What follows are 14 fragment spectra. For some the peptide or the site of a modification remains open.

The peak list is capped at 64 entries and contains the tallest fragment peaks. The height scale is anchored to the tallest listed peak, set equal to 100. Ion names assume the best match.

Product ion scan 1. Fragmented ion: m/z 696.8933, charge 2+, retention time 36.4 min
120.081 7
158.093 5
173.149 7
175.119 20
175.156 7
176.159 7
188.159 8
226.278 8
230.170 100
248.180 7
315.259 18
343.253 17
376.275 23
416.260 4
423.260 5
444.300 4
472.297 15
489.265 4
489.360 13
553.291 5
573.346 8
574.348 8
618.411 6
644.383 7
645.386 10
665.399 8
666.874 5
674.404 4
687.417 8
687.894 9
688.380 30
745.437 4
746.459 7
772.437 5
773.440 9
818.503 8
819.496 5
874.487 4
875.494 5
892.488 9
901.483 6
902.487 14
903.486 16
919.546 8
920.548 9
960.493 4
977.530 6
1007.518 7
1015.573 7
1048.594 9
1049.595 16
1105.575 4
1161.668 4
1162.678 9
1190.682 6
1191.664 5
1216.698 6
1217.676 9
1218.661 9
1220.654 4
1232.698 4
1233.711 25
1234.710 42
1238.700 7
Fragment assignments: 175.119 y1, 416.260 y3, 892.488 y7, 1007.518 y8, 977.530 b6, 489.265 b6(2+), 1105.575 b7, 553.291 b7(2+), 1218.661 b8, 158.093 y1-NH3, 874.487 y7-H2O, 960.493 b6-NH3, 687.894 p-H2O(2+), 688.380 p-NH3(2+), 120.081 imm(F), 230.170 tag ion
Proposed peptides: {"[TMT6plex]-RDFSLEQLR": "very likely, 95%"}

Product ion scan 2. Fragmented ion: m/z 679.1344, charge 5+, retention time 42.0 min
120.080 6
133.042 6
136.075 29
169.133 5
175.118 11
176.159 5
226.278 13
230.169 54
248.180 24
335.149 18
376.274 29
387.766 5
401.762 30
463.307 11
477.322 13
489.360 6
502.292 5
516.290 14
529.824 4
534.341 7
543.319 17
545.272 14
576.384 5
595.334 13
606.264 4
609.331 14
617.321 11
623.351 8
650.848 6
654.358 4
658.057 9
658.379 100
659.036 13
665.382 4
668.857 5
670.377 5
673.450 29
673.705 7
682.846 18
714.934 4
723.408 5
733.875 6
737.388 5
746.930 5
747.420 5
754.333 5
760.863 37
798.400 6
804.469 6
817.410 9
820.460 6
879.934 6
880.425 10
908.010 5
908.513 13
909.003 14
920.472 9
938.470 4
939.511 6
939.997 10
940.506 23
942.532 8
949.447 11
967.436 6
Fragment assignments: 175.118 y1, 335.149 y2, 606.264 y5, 949.447 y8, 733.875 y10(2+), 798.400 y11(2+), 879.934 y12(2+), 401.762 b4(2+), 543.319 b7(2+), 760.863 b10(2+), 817.410 b11(2+), 120.080 imm(F), 133.042 imm(C(cam)), 136.075 imm(Y), 230.169 tag ion
Proposed peptides: {"[TMT6plex]-ASGK[TMT6plex]PGEC[Carbamidomethyl]C[Carbamidomethyl]DLYEC[Carbamidomethyl]K[TMT6plex]PVFGVDC[Carbamidomethyl]R": "very likely, 90%"}

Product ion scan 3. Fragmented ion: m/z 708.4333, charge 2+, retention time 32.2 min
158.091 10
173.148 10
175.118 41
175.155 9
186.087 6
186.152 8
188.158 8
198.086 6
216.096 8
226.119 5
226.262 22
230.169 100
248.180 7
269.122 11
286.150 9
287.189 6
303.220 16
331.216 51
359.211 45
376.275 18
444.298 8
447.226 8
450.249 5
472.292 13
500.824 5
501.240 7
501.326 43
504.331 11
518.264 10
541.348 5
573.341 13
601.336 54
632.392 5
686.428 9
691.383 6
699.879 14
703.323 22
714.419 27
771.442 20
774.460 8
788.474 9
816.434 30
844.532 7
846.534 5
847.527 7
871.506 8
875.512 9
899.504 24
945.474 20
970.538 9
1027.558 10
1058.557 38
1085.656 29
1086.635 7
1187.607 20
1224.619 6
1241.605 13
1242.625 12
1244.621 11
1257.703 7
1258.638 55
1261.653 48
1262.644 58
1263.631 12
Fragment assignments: 376.275 y1, 504.331 y2, 632.392 y3, 774.460 y5, 875.512 y6, 1085.656 y8, 331.216 b1, 541.348 b3, 303.220 a1, 230.169 tag ion
Proposed peptides: {"[TMT6plex]-TPLTAAQQK[TMT6plex]": "very likely, 90%"}

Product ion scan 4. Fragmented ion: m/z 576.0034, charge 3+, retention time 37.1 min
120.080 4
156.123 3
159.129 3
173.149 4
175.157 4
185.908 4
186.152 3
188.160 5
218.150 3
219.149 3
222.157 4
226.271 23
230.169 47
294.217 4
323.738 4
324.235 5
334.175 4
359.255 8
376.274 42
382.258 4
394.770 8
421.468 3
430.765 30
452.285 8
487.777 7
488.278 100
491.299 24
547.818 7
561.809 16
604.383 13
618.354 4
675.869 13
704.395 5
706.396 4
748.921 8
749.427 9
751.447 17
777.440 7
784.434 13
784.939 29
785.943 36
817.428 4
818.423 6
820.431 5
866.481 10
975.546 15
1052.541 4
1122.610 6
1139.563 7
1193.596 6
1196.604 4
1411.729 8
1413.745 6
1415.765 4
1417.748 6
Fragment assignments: 376.274 y1, 491.299 y2, 604.383 y3, 751.447 y4, 866.481 y5, 1052.541 y7, 1139.563 y8, 294.217 b1(2+), 430.765 b4(2+), 975.546 b5, 488.278 b5(2+), 1122.610 b6, 561.809 b6(2+), 618.354 b7(2+), 675.869 b8(2+), 359.255 y1-NH3, 120.080 imm(F), 230.169 tag ion
Proposed peptides: {"[TMT6plex]-K[TMT6plex]SADDFIDK[TMT6plex]": "near certain, 99%"}

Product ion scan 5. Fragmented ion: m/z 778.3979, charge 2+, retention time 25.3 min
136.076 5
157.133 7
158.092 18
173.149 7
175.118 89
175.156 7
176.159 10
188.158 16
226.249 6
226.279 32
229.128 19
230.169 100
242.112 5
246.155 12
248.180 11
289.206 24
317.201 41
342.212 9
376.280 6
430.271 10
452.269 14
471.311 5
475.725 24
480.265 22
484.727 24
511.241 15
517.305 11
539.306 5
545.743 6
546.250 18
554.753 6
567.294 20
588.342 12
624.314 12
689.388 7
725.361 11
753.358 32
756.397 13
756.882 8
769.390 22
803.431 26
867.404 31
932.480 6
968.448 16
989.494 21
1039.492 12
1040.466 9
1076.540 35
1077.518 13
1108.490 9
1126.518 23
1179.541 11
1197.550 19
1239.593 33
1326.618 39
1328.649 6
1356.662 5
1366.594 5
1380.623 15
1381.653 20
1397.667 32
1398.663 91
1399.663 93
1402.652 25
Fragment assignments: 175.118 y1, 246.155 y2, 430.271 y4, 517.305 y5, 588.342 y6, 689.388 y7, 803.431 y8, 932.480 y9, 989.494 y10, 1076.540 y11, 1239.593 y12, 317.201 b1, 480.265 b2, 567.294 b3, 624.314 b4, 753.358 b5, 867.404 b6, 968.448 b7, 1039.492 b8, 1126.518 b9, 1197.550 b10, 1381.653 b12, 158.092 y1-NH3, 229.128 y2-NH3, 342.212 y3-NH3, 1108.490 b9-H2O, 1179.541 b10-H2O, 289.206 a1, 452.269 a2, 539.306 a3, 725.361 a5, 769.390 p-H2O(2+), 136.076 imm(Y), 230.169 tag ion
Proposed peptides: {"[TMT6plex]-SYSGENTASAIAR": "near certain, 99%"}

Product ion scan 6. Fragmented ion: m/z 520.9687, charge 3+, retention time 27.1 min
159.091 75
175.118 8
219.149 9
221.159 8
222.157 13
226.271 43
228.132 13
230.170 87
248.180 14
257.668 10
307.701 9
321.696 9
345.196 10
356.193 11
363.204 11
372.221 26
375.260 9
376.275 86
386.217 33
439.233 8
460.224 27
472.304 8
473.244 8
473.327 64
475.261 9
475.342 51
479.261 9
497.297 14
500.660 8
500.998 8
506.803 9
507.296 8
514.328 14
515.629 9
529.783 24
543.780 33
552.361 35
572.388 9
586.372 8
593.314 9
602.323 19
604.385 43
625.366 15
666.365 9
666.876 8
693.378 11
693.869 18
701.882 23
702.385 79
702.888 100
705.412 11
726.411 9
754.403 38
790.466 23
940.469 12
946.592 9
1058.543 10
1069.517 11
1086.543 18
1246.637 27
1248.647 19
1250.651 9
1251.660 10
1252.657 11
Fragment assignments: 376.275 y1, 475.342 y2, 604.385 y3, 790.466 y4, 514.328 b2, 257.668 b2(2+), 321.696 b3(2+), 386.217 b4(2+), 479.261 b5(2+), 1086.543 b6, 543.780 b6(2+), 593.314 b7(2+), 586.372 y3-H2O, 497.297 b2-NH3, 625.366 b3-NH3, 754.403 b4-NH3, 940.469 b5-NH3, 1069.517 b6-NH3, 159.091 imm(W), 230.170 tag ion
Proposed peptides: {"[TMT6plex]-QRQEWEVK[TMT6plex]": "near certain, 99%"}

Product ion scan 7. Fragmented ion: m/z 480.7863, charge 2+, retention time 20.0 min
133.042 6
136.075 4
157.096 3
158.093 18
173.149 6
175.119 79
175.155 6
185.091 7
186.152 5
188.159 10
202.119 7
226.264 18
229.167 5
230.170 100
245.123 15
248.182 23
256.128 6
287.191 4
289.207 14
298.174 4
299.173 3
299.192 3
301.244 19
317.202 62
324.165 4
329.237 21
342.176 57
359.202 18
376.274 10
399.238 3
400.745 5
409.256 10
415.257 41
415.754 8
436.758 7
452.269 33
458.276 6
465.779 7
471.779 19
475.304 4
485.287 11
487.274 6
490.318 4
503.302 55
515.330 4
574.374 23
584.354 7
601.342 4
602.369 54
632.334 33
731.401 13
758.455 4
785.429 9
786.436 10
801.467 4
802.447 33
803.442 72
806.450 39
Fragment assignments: 175.119 y1, 359.202 y3, 458.276 y4, 632.334 y6, 329.237 b1, 503.302 b3, 602.369 b4, 158.093 y1-NH3, 245.123 y2-NH3, 342.176 y3-NH3, 485.287 b3-H2O, 584.354 b4-H2O, 301.244 a1, 475.304 a3, 574.374 a4, 471.779 p-H2O(2+), 230.170 tag ion
Proposed peptides: {"[TMT6plex]-VSSVPSR": "likely, 80%"}

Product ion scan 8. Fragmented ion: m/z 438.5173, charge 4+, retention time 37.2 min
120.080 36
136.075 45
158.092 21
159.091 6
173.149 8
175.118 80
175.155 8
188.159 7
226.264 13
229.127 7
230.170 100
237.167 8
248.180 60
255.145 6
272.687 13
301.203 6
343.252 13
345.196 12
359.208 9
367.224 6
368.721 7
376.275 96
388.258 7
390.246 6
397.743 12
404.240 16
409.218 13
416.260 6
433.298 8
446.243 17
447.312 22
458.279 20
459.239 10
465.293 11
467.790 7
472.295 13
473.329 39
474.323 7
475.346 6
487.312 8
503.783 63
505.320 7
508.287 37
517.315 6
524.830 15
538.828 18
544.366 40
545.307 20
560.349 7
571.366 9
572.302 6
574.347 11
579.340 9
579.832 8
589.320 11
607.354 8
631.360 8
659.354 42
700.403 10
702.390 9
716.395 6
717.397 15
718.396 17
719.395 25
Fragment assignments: 376.275 y1, 473.329 y2, 237.167 y2(2+), 388.258 b3(2+), 465.293 b5(2+), 538.828 b6(2+), 574.347 b7(2+), 631.360 b8-NH3(2+), 120.080 imm(F), 230.170 tag ion
Proposed peptides: {"[TMT6plex]-STK[TMT6plex]PGFAMPK[TMT6plex]": "near certain, 99%"}

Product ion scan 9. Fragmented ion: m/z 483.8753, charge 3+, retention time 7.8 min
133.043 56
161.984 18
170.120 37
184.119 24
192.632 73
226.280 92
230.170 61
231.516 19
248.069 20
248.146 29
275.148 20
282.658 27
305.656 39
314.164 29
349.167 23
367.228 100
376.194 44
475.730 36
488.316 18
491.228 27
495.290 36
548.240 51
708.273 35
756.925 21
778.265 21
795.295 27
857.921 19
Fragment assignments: 376.194 y3, 491.228 y4, 548.240 y5, 708.273 y6, 795.295 y7, 367.228 b1, 184.119 b1(2+), 495.290 b2, 248.146 b2(2+), 778.265 y7-NH3, 133.043 imm(C(cam)), 230.170 tag ion
Proposed peptides: {"[TMT6plex]-HQC[Carbamidomethyl]SC[Carbamidomethyl]GDNSR": "near certain, 99%"}

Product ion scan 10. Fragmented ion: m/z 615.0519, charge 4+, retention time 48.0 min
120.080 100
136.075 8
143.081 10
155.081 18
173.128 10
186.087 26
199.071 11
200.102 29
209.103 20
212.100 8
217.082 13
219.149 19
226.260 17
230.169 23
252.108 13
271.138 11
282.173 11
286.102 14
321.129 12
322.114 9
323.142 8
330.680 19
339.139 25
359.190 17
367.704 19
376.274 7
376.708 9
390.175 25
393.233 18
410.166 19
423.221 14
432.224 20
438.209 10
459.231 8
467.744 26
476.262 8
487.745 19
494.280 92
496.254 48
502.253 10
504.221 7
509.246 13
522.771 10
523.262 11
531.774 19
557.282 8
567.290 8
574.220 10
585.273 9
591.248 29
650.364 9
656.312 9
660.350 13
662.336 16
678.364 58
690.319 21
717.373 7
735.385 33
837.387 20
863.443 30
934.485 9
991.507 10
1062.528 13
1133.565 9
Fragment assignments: 390.175 y3, 504.221 y4, 591.248 y5, 690.319 y6, 837.387 y7, 393.233 b1, 494.280 b2, 678.364 b4, 735.385 b5, 863.443 b6, 934.485 b7, 991.507 b8, 1062.528 b9, 1133.565 b10, 574.220 y5-NH3, 660.350 b4-H2O, 717.373 b5-H2O, 143.081 int(AA), 186.087 int(GQ), 199.071 int(SE-H2O), 200.102 int(QA), 209.103 int(HA), 217.082 int(SE), 252.108 int(NH), 271.138 int(AGAA), 321.129 int(SNH-H2O), 339.139 int(SNH), 438.209 int(VSNH), 120.080 imm(F), 136.075 imm(Y), 230.169 tag ion
Proposed peptides: {"[TMT6plex]-YTPSGQAGAAASESLFVSNHAY": "near certain, 99%"}

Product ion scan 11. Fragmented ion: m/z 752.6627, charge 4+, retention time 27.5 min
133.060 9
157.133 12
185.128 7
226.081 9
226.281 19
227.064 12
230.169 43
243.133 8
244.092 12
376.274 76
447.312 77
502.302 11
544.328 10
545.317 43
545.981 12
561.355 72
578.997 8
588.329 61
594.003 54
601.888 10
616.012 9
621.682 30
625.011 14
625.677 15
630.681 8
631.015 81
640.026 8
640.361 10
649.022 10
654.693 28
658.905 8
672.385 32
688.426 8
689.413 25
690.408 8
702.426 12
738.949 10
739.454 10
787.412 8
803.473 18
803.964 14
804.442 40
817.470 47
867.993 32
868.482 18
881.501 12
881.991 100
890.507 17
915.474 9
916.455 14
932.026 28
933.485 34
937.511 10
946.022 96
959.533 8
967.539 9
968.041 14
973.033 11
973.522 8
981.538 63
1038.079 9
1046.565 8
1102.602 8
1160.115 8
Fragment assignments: 376.274 y1, 447.312 y2, 561.355 y3, 689.413 y4, 804.442 y5, 933.485 y6, 1046.565 y7, 601.888 b4(2+), 658.905 b5(2+), 702.426 b6(2+), 502.302 b7(3+), 817.470 b8(2+), 545.317 b8(3+), 881.991 b9(2+), 588.329 b9(3+), 946.022 b10(2+), 631.015 b10(3+), 981.538 b11(2+), 654.693 b11(3+), 1038.079 b12(2+), 1102.602 b13(2+), 1160.115 b14(2+), 544.328 y3-NH3, 672.385 y4-NH3, 787.412 y5-NH3, 915.474 y6-H2O, 916.455 y6-NH3, 937.511 b10-NH3(2+), 973.033 b11-NH3(2+), 157.133 int(AL-CO), 185.128 int(AL), 226.081 int(EN-H2O), 243.133 int(LE), 244.092 int(EN), 230.169 tag ion
Proposed peptides: {"[TMT6plex]-K[TMT6plex]K[TMT6plex]EENSTEEQALEDQNAK[TMT6plex]": "near certain, 99%"}

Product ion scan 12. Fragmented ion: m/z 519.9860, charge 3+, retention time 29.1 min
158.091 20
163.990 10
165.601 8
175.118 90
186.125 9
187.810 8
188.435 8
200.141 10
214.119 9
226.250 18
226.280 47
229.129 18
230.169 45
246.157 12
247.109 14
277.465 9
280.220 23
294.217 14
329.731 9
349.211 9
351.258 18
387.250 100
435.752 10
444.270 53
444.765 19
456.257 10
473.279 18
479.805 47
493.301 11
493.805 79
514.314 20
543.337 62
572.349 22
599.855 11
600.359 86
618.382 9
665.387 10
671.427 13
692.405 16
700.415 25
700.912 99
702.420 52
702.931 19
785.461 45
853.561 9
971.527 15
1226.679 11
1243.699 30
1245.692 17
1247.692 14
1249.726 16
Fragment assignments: 175.118 y1, 246.157 y2, 473.279 y4, 572.349 y5, 671.427 y6, 785.461 y7, 971.527 y9, 294.217 b1(2+), 329.731 b2(2+), 387.250 b3(2+), 444.270 b4(2+), 493.805 b5(2+), 543.337 b6(2+), 600.359 b7(2+), 158.091 y1-NH3, 229.129 y2-NH3, 456.257 y4-NH3, 435.752 b4-NH3(2+), 514.314 p-NH3(3+), 186.125 int(NV-CO), 214.119 int(NV), 230.169 tag ion
Proposed peptides: {"[TMT6plex]-K[TMT6plex]ADNVVNIAR": "near certain, 99%"}

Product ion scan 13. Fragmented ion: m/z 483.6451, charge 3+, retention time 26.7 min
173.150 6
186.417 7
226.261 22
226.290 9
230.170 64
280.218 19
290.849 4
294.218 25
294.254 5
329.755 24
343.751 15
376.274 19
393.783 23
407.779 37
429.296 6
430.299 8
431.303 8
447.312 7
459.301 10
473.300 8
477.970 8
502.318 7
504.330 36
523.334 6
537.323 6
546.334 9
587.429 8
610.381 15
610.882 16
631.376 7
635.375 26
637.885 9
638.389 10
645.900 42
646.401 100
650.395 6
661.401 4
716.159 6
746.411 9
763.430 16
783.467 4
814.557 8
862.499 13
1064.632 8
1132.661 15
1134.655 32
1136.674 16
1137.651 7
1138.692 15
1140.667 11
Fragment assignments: 376.274 y1, 447.312 y2, 504.330 y3, 635.375 y4, 763.430 y5, 862.499 y6, 587.429 b1, 294.218 b1(2+), 343.751 b2(2+), 814.557 b3, 407.779 b3(2+), 473.300 b4(2+), 537.323 b6(2+), 746.411 y5-NH3, 477.970 p-NH3(3+), 230.170 tag ion
Proposed peptides: {"[TMT6plex]-K[TMT6plex]VQMGAK[TMT6plex]": "near certain, 99%"}

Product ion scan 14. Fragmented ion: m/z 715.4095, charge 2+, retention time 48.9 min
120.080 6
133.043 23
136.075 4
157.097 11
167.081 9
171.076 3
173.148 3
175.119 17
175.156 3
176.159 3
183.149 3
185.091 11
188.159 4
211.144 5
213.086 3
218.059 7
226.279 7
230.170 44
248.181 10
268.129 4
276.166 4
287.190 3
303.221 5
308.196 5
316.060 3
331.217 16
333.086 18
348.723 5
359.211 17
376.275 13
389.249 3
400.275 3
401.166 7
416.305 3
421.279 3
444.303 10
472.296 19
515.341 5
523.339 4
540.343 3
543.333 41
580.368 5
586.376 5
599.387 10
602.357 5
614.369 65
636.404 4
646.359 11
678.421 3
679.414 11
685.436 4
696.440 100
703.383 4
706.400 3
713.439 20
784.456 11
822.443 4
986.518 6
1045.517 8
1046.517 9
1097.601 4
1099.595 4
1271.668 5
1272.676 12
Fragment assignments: 376.275 y1, 523.339 y2, 580.368 y3, 986.518 y6, 1099.595 y7, 331.217 b1, 444.303 b2, 303.221 a1, 416.305 a2, 706.400 p-H2O(2+), 120.080 imm(F), 136.075 imm(Y), 230.170 tag ion
Proposed peptides: {"[TMT6plex]-TLQYDGFK[TMT6plex]": "very likely, 90%"}

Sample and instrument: The sample was prepared from Homo sapiens. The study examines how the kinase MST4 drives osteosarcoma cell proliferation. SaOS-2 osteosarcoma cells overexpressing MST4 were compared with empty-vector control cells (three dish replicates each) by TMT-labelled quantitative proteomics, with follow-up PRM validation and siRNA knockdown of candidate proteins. Sample conditions: strain: SaOS-2; material: osteosarcoma cells; tmt mix: MST4 overexpression and empty vector control, three replicates each. The peptides result from digestion with trypsin. Setup: Orbitrap Fusion, HCD.